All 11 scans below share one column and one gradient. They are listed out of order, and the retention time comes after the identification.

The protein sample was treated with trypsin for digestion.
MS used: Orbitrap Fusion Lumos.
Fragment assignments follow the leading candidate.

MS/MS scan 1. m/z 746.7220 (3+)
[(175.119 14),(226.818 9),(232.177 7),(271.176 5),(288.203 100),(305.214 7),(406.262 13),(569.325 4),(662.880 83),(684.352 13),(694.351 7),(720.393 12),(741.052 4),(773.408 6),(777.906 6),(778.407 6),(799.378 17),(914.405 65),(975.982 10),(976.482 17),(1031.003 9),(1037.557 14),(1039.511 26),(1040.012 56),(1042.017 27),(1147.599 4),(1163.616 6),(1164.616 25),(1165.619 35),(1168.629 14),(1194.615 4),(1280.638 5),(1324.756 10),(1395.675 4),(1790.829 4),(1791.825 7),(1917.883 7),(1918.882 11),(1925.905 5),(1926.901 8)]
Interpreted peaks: [(175.12, "y1 +R"), (288.20, "y2 +L"), (694.35, "y5 +YQD"), (1324.76, "y8 +PTK[TMTpro]"), (662.88, "y8^2+"), (720.39, "y9^2+ +D"), (777.91, "y10^2+ +D"), (406.26, "b1 +[TMTpro]-T"), (569.33, "b2 +Y"), (684.35, "b3 +D"), (799.38, "b4 +D"), (914.41, "b5 +D"), (975.98, "b11^2+"), (271.18, "y2-17"), (741.05, "parent-17^3+"), (1037.56, "PTK[TMTpro]YQD internal"), (305.21, "tag ion"), (778.41, "y10^2+ isotope"), (976.48, "b11^2+ isotope")]
Peptide matches:
#1 [TMTpro]-TYDDDPTK[TMTpro]YQDLR (secure, 99%)
Retention time: 51.9 min

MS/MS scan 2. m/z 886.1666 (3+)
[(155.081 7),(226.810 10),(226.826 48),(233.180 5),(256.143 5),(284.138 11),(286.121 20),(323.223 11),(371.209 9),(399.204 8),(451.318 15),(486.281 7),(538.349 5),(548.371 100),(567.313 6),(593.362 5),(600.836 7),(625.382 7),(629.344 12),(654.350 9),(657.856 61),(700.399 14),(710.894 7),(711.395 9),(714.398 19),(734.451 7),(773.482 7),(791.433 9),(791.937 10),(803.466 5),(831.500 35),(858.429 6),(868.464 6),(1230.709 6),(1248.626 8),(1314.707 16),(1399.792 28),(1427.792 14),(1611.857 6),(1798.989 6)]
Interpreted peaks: [(451.32, "y1 +K[TMTpro]"), (548.37, "y2 +P"), (734.45, "y3 +W"), (831.50, "y4 +P"), (1399.79, "y10"), (700.40, "y10^2+"), (803.47, "b5"), (486.28, "b7^2+ +PA"), (600.84, "b10^2+ +ATG"), (629.34, "b11^2+ +G"), (1314.71, "b12 +G"), (657.86, "b12^2+"), (1427.79, "b13 +I"), (714.40, "b13^2+"), (791.43, "b15^2+ +PG"), (155.08, "PG internal"), (256.14, "PW-28 internal"), (284.14, "PW internal"), (286.12, "PGM internal"), (399.20, "IPGM internal"), (791.94, "b15^2+ isotope")]
Peptide matches:
#1 [TMTpro]-RAEAAPAATGGGIPGMLPWPK[TMTpro] (secure, 99%)
Retention time: 80.2 min

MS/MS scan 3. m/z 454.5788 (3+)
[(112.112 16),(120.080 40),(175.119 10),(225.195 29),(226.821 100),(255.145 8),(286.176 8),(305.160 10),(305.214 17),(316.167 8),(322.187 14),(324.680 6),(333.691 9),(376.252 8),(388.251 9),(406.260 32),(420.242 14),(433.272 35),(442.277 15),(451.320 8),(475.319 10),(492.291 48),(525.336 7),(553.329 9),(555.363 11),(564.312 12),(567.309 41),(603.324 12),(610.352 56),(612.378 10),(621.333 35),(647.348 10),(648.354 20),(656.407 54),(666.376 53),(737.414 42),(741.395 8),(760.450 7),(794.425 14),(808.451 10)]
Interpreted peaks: [(175.12, "y1 +R"), (322.19, "y2 +F"), (492.29, "y4 +GL"), (621.33, "y5 +E"), (406.26, "b1 +[TMTpro]-T"), (553.33, "b2 +F"), (610.35, "b3 +G"), (741.40, "b4 +M"), (305.16, "y2-17"), (603.32, "y5-18"), (525.34, "a2"), (120.08, "imm. F"), (305.21, "tag ion")]
Peptide matches:
#1 [TMTpro]-TFGMEGLFR (secure, 99%)
Retention time: 81.8 min

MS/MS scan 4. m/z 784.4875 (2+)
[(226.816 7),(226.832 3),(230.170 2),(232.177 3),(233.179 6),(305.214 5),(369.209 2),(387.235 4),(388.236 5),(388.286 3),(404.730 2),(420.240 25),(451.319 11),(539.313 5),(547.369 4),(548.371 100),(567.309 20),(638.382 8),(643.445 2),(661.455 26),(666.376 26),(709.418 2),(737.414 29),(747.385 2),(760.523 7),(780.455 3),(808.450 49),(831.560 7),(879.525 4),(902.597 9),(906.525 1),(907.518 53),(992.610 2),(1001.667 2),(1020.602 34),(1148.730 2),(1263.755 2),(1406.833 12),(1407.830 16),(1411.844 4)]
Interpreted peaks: [(451.32, "y1 +K[TMTpro]"), (548.37, "y2 +P"), (661.46, "y3 +L"), (760.52, "y4 +V"), (831.56, "y5 +A"), (902.60, "y6 +A"), (1001.67, "y7 +V"), (1148.73, "y8 +F"), (420.24, "b1 +[TMTpro]-D"), (567.31, "b2 +F"), (666.38, "b3 +V"), (737.41, "b4 +A"), (808.45, "b5 +A"), (907.52, "b6 +V"), (1020.60, "b7 +L"), (643.45, "y3-18"), (539.31, "a2"), (638.38, "a3"), (709.42, "a4"), (780.46, "a5"), (879.53, "a6"), (992.61, "a7"), (305.21, "tag ion")]
Peptide matches:
#1 [TMTpro]-DFVAAVLPK[TMTpro] (secure, 99%)
Retention time: 81.3 min

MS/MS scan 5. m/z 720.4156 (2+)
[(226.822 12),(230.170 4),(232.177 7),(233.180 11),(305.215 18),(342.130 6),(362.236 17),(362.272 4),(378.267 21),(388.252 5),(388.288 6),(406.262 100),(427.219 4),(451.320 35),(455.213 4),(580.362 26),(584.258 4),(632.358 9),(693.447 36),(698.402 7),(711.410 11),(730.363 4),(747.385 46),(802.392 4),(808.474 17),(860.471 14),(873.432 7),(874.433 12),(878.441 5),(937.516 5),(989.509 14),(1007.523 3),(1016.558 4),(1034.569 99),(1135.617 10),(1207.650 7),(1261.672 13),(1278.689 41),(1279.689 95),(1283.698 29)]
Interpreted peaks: [(451.32, "y1 +K[TMTpro]"), (580.36, "y2 +E"), (693.45, "y3 +I"), (808.47, "y4 +D"), (937.52, "y5 +E"), (1034.57, "y6 +P"), (406.26, "b1 +[TMTpro]-T"), (632.36, "b3 +PE"), (747.39, "b4 +D"), (860.47, "b5 +I"), (989.51, "b6 +E"), (1016.56, "y6-18"), (378.27, "a1"), (711.41, "parent-18^2+"), (342.13, "PED internal"), (455.21, "PEDI internal"), (584.26, "PEDIE internal"), (305.22, "tag ion")]
Peptide matches:
#1 [TMTpro]-TPEDIEK[TMTpro] (secure, 99%)
Retention time: 48.6 min

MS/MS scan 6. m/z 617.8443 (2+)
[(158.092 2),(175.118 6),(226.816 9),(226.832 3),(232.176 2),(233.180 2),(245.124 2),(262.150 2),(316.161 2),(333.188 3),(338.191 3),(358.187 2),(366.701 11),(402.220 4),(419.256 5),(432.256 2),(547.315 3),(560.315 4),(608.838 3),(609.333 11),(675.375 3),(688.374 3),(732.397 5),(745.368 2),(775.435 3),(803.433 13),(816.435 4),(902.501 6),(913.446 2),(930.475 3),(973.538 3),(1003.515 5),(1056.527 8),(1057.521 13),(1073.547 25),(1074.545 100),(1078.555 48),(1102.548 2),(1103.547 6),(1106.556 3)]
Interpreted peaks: [(175.12, "y1 +R"), (262.15, "y2 +S"), (333.19, "y3 +A"), (432.26, "y4 +V"), (560.32, "y6 +GA"), (688.37, "y7 +Q"), (816.44, "y8 +Q"), (419.26, "b1 +[TMTpro]-N"), (547.32, "b2 +Q"), (675.38, "b3 +Q"), (732.40, "b4 +G"), (803.43, "b5 +A"), (902.50, "b6 +V"), (973.54, "b7 +A"), (158.09, "y1-17"), (245.12, "y2-17"), (316.16, "y3-17"), (775.44, "a5"), (608.84, "parent-18^2+"), (609.33, "parent-17^2+")]
Peptide matches:
#1 [TMTpro]-NQQGAVASR (secure, 99%)
Retention time: 22.3 min

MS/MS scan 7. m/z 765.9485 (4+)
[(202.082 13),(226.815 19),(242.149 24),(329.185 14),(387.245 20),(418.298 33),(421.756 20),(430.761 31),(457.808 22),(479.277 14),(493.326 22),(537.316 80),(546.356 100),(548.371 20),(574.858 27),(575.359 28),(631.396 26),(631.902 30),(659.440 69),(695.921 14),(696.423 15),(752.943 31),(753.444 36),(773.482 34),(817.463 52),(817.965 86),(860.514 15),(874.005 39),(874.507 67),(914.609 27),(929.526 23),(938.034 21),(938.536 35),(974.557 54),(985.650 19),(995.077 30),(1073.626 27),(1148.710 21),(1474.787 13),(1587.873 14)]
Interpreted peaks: [(548.37, "y2 +PK[TMTpro]"), (914.61, "y5 +PIR"), (457.81, "y5^2+"), (985.65, "y6 +A"), (493.33, "y6^2+"), (1148.71, "y7 +Y"), (574.86, "y7^2+"), (631.40, "y8^2+ +L"), (695.92, "y9^2+ +E"), (752.94, "y10^2+ +N"), (817.46, "y11^2+ +E"), (874.01, "y12^2+ +I"), (938.03, "y13^2+ +Q"), (418.30, "b1 +[TMTpro]-L"), (546.36, "b2 +Q"), (659.44, "b3 +I"), (773.48, "b4 +N"), (860.51, "b5 +S"), (974.56, "b6 +N"), (1073.63, "b7 +V"), (929.53, "y13-17^2+"), (202.08, "NS internal"), (242.15, "QI internal"), (575.36, "y7^2+ isotope"), (631.90, "y8^2+ isotope"), (696.42, "y9^2+ isotope"), (753.44, "y10^2+ isotope"), (817.97, "y11^2+ isotope"), (874.51, "y12^2+ isotope"), (938.54, "y13^2+ isotope")]
Peptide matches:
#1 [TMTpro]-LQINSNVLQIENELYAPIRPK[TMTpro] (secure, 99%)
Retention time: 87.3 min

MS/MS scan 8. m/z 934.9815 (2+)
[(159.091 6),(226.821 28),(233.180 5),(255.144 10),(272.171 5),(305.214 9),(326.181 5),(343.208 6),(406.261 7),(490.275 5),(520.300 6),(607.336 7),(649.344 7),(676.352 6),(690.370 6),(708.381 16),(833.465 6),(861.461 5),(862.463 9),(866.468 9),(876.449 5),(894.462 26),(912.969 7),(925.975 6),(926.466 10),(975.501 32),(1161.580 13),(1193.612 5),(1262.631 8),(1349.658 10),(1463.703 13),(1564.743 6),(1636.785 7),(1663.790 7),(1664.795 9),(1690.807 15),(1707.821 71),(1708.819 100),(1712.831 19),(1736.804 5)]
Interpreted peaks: [(272.17, "y2 +PR"), (343.21, "y3 +A"), (490.28, "y4 +F"), (676.35, "y5 +W"), (975.50, "y8 +PTT"), (1161.58, "y9 +W"), (1262.63, "y10 +T"), (1349.66, "y11 +S"), (1463.70, "y12 +N"), (406.26, "b1 +[TMTpro]-T"), (520.30, "b2 +N"), (607.34, "b3 +S"), (708.38, "b4 +T"), (894.46, "b5 +W"), (1193.61, "b8 +PTT"), (255.14, "y2-17"), (326.18, "y3-17"), (690.37, "b4-18"), (876.45, "b5-18"), (866.47, "a5"), (925.98, "parent-18^2+"), (926.47, "parent-17^2+"), (159.09, "imm. W"), (305.21, "tag ion")]
Peptide matches:
#1 [TMTpro]-TNSTWPTTWFAPR (secure, 99%)
Retention time: 83.0 min

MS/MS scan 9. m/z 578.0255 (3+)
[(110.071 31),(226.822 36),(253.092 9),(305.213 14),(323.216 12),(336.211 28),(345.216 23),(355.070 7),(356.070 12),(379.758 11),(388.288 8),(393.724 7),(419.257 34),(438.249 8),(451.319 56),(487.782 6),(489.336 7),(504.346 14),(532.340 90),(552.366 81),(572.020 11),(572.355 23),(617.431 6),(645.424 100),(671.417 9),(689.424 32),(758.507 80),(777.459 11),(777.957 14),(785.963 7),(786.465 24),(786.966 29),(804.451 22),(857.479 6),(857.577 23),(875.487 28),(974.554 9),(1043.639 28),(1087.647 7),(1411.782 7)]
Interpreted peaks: [(451.32, "y1 +K[TMTpro]"), (552.37, "y2 +T"), (689.42, "y3 +H"), (345.22, "y3^2+"), (804.45, "y4 +D"), (875.49, "y5 +A"), (438.25, "y5^2+"), (974.55, "y6 +V"), (487.78, "y6^2+"), (1087.65, "y7 +L"), (419.26, "b1 +[TMTpro]-N"), (532.34, "b2 +I"), (645.42, "b3 +L"), (758.51, "b4 +L"), (857.58, "b5 +V"), (1043.64, "b7 +AD"), (671.42, "y3-18"), (336.21, "y3-18^2+"), (393.72, "y4-18^2+"), (857.48, "y5-18"), (504.35, "a2"), (617.43, "a3"), (572.02, "parent-18^3+"), (253.09, "DH internal"), (110.07, "imm. H"), (305.21, "tag ion")]
Peptide matches:
#1 [TMTpro]-NILLVADHTK[TMTpro] (secure, 99%)
Retention time: 66.3 min

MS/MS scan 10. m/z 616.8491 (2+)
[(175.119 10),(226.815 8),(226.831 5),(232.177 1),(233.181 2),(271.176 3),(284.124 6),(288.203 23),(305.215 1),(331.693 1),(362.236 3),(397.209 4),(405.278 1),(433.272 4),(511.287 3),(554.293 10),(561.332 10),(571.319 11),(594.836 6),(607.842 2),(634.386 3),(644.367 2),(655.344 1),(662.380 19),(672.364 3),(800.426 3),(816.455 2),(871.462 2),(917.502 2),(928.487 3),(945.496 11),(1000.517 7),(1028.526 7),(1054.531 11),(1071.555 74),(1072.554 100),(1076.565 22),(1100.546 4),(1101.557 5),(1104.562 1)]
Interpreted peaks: [(175.12, "y1 +R"), (288.20, "y2 +L"), (571.32, "y5 +PGE"), (672.36, "y6 +T"), (800.43, "y7 +Q"), (871.46, "y8 +A"), (362.24, "b1 +[TMTpro]-G"), (433.27, "b2 +A"), (561.33, "b3 +Q"), (662.38, "b4 +T"), (816.46, "b6 +PG"), (945.50, "b7 +E"), (271.18, "y2-17"), (554.29, "y5-17"), (655.34, "y6-17"), (644.37, "b4-18"), (405.28, "a2"), (634.39, "a4"), (917.50, "a7"), (607.84, "parent-18^2+"), (284.12, "PGE internal"), (397.21, "PGEL internal"), (305.22, "tag ion")]
Peptide matches:
#1 [TMTpro]-GAQTPGELR (secure, 99%)
Retention time: 36.6 min

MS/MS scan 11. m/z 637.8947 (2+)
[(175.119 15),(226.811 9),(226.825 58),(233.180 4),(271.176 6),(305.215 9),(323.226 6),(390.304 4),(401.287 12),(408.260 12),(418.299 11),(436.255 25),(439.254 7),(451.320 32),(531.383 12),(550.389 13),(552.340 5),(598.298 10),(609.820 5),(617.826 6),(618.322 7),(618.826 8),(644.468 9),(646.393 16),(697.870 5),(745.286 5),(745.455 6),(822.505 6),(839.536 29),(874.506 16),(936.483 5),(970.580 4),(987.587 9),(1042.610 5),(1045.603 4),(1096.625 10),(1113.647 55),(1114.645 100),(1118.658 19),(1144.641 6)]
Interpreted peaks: [(175.12, "y1 +R"), (401.29, "y3 +II"), (839.54, "y7"), (436.26, "b1 +[TMTpro]-M"), (646.39, "b3 +PL"), (745.46, "b4 +V"), (874.51, "b5 +E"), (987.59, "b6 +I"), (271.18, "y2-17"), (822.51, "y7-17"), (408.26, "a1"), (439.25, "PLVE internal"), (552.34, "PLVEI internal"), (305.22, "tag ion")]
Peptide matches:
#1 [TMTpro]-MPLVEIIR (secure, 99%)
Retention time: 84.1 min